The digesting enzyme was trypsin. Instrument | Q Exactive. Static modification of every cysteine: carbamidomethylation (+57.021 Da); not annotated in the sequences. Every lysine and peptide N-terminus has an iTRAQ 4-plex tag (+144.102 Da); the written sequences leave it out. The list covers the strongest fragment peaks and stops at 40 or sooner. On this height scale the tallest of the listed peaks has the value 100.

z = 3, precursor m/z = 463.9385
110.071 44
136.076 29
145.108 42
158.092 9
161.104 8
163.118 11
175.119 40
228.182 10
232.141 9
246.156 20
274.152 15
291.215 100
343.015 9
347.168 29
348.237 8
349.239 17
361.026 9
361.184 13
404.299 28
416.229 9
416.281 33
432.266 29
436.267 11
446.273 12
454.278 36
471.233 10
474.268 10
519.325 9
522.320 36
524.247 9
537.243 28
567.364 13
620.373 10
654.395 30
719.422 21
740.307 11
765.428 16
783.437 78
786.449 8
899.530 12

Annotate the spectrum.
175.119 = y1, 446.273 = y4, 416.281 = y6²⁺, 522.320 = y8²⁺, 232.141 = b1, 347.168 = b2, 416.229 = b5²⁺, 158.092 = y1-NH3, 145.108 = cleaved tag

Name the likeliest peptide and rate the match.
SDPDKLATVR - 90%

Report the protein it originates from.
Tryptophan--tRNA ligase, mitochondrial (Wars2, Q9CYK1), residues 230 to 239.

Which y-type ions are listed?
y1, y4, y6 and y8.

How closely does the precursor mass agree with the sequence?
Error in ppm: +5.0 (calculated m/z 463.9362).